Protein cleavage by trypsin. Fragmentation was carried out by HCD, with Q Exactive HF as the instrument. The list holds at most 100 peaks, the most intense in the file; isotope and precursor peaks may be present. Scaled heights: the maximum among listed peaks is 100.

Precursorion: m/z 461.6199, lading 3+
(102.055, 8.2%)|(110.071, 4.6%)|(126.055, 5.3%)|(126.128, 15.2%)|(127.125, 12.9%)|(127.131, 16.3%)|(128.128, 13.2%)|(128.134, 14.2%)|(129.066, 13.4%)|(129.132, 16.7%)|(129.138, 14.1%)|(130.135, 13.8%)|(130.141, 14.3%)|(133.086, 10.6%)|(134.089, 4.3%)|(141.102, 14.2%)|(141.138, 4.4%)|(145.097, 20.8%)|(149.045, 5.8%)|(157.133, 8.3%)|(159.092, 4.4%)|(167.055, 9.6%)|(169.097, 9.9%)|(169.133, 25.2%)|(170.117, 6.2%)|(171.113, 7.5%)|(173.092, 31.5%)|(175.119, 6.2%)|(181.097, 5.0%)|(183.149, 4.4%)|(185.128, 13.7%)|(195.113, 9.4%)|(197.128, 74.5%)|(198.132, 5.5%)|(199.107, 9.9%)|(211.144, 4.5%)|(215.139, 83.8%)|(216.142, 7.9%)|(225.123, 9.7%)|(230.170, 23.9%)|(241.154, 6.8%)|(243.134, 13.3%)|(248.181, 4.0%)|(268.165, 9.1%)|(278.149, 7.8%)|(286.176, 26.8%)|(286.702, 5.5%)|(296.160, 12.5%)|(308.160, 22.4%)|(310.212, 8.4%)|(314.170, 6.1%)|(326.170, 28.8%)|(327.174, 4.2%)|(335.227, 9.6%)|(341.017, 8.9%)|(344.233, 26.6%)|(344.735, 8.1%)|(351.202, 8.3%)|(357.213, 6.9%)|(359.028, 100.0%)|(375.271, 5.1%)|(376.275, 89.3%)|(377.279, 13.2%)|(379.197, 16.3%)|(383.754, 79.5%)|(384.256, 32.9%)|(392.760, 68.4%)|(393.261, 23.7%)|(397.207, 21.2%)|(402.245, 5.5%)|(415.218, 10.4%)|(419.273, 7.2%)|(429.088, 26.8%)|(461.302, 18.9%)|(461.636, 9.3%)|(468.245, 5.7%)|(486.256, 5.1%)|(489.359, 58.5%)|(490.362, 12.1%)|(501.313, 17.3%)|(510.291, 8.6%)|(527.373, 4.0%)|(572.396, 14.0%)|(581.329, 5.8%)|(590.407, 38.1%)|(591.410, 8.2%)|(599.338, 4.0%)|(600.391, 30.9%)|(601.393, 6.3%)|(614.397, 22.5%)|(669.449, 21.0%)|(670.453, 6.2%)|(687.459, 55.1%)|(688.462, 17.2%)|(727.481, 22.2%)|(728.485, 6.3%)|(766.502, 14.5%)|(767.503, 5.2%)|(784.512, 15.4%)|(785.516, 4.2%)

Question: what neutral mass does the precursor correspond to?
Result 1381.838 Da; calc: (m/z − 1.00728) × 3.

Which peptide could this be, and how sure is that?
EITALAPPTIK(tmt) (firm)

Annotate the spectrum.
m/z 102.055: a1+
m/z 126.128: reporter ion
m/z 127.125: reporter ion
m/z 127.131: reporter ion
m/z 128.128: reporter ion
m/z 128.134: reporter ion
m/z 129.132: reporter ion
m/z 129.138: reporter ion
m/z 130.135: reporter ion
m/z 130.141: reporter ion
m/z 141.102: internal AP-CO
m/z 145.097: internal TA-CO
m/z 157.133: internal AL-CO
m/z 169.097: internal AP
m/z 171.113: internal PT-CO
m/z 173.092: internal TA
m/z 181.097: internal PT-H2O
m/z 185.128: internal AL
m/z 195.113: internal PP
m/z 199.107: internal PT
m/z 215.139: a2+
m/z 216.142: a2+ 13C
m/z 225.123: b2-H2O+
m/z 230.170: tag ion
m/z 243.134: b2+
m/z 268.165: internal ITA-H2O
m/z 278.149: internal PPT-H2O
m/z 286.176: internal ITA
m/z 286.702: y3-H2O++
m/z 296.160: internal PPT
m/z 326.170: b3-H2O+
m/z 327.174: b3-H2O+ 13C
m/z 335.227: y4-H2O++
m/z 344.233: y4++
m/z 344.735: y4++ 13C
m/z 357.213: internal TALA
m/z 376.275: y1+
m/z 377.279: y1+ 13C
m/z 383.754: y5-H2O++
m/z 384.256: y5-H2O++ 13C
m/z 392.760: y5++
m/z 393.261: y5++ 13C
m/z 397.207: b4-H2O+
m/z 415.218: b4+
m/z 419.273: y6-H2O++
m/z 489.359: y2+
m/z 490.362: y2+ 13C
m/z 510.291: b5-H2O+
m/z 572.396: y3-H2O+
m/z 581.329: b6-H2O+
m/z 590.407: y3+
m/z 591.410: y3+ 13C
m/z 599.338: b6+
m/z 669.449: y4-H2O+
m/z 670.453: y4-H2O+ 13C
m/z 687.459: y4+
m/z 688.462: y4+ 13C
m/z 766.502: y5-H2O+
m/z 767.503: y5-H2O+ 13C
m/z 784.512: y5+
m/z 785.516: y5+ 13C

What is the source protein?
Skeletal muscle actin 1 (ActSK1, A0A0B5J9E4), residues 317 to 327.

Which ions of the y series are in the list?
y1, y2, y3, y4 and y5.